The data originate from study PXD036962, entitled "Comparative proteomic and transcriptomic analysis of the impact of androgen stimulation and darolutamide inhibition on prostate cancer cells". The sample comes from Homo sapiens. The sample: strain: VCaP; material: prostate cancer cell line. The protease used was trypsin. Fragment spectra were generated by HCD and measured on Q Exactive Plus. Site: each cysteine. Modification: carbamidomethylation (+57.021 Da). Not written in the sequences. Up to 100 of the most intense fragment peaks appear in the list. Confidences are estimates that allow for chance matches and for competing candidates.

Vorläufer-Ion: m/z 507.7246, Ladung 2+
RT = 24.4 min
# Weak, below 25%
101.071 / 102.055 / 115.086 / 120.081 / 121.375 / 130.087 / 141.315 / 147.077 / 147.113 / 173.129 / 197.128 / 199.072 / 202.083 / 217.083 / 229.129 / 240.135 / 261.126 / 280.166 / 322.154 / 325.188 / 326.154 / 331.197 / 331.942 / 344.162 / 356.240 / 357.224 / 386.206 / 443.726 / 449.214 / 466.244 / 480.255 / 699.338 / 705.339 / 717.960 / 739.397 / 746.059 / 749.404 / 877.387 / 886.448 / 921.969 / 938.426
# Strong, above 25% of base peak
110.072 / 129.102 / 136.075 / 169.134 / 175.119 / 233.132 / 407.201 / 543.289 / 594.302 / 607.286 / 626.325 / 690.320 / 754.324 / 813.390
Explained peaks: 147.113 [y1 +K]; 594.302 [y5]; 754.324 [y6 +C]; 261.126 [b2 +IM(+15.99)]; 129.102 [y1-H2O]; 130.087 [y1-NH3]; 197.128 [b2-CH4SO]; 233.132 [a2]
ID: IM(+15.99)CSSICK
Conf.: fairly high, 90%
Modifications: oxidation on M2
Formula: C39H71N11O14S3
Calculated mass: 1013.4344 Da
Precursor error: +0.2 ppm
Share of listed intensity explained: 27%
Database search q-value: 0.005
Precursor neutral mass: 1013.435 Da
Stretches of unproven order: I1-M2, S4-C7